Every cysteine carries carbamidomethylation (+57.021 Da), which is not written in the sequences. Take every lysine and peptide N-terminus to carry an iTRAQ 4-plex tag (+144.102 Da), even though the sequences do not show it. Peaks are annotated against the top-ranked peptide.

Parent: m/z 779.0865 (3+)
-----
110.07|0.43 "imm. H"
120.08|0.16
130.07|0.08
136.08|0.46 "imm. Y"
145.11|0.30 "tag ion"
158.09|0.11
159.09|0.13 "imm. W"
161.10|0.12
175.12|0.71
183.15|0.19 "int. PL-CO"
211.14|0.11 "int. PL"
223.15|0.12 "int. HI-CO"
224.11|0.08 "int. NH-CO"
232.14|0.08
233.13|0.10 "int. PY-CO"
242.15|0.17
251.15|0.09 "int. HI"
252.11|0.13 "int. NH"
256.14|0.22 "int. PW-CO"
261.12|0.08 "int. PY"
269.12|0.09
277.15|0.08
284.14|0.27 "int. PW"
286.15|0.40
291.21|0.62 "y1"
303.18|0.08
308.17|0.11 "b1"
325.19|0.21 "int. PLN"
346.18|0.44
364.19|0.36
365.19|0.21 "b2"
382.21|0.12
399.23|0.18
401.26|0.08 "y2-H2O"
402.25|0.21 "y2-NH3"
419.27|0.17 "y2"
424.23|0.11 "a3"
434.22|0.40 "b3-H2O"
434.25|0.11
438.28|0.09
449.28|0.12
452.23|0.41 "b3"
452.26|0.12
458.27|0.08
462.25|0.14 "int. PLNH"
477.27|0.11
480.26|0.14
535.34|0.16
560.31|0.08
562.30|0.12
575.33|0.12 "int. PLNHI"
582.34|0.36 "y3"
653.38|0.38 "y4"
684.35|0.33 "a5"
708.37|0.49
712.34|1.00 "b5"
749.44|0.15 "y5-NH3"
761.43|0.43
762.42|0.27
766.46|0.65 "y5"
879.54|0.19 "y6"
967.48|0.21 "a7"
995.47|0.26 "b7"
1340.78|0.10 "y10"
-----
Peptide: YGSPYPWPLNHILAYQK [99%]
Cleavages seen: 11 of 16 | Protein match: Metaxin-2 (Mtx2, O88441) | Taxon: Mus musculus | Measured neutral mass: 2334.238 Da | Order taken from the database: P4-Y5, P6-W7, P8-H11

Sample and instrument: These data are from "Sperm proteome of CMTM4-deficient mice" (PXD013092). Organism: Mus musculus. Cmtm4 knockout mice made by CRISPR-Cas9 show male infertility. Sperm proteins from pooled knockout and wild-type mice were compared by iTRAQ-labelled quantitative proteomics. Pooled sperm proteins reduced with DTT, alkylated with iodoacetamide, trypsin digested overnight, iTRAQ labelled; analysed on a Q Exactive. Sample conditions: material: sperm; itraq mix: Cmtm4 knockout and wild type. Proteolytic enzyme: trypsin. The mass spectrometer was Q Exactive.